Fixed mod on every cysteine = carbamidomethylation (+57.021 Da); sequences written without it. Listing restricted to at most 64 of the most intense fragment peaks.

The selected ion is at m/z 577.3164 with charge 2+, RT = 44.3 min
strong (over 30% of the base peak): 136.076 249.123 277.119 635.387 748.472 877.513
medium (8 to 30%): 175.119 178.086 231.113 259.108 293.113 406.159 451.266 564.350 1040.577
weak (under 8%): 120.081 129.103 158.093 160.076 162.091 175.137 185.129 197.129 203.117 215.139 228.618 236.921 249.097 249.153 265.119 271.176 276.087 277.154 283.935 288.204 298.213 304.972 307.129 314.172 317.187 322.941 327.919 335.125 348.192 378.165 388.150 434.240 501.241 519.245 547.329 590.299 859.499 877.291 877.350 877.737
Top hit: (+42.01)-AYELALYLR (prob. 0.80)
Marked peaks: 175.119 [y1] | 288.204 [y2] | 451.266 [y3] | 564.350 [y4] | 635.387 [y5] | 748.472 [y6] | 877.513 [y7] | 1040.577 [y8] | 277.119 [b2] | 406.159 [b3] | 519.245 [b4] | 158.093 [y1-NH3] | 271.176 [y2-NH3] | 434.240 [y3-NH3] | 547.329 [y4-NH3] | 859.499 [y7-H2O] | 259.108 [b2-H2O] | 388.150 [b3-H2O] | 249.123 [a2] | 378.165 [a3] | 185.129 [LA internal] | 265.119 [YE-CO internal] | 277.154 [LY internal] | 293.113 [YE internal] | 298.213 [LAL internal] | 314.172 [ELA internal] | 348.192 [ALY internal] | 136.076 [immonium Y]

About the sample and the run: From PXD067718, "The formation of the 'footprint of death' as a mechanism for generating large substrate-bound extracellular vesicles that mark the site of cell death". Species: Homo sapiens. The sample: strain: A431; treatment: BH3-mimetic cocktail (ABT-737 plus S63845); dose: 2.5 µM ABT-737, 0.5 µM S63845. Proteins were proteolysed with trypsin. The measurements used Orbitrap Eclipse as the mass spectrometer and HCD for fragmentation.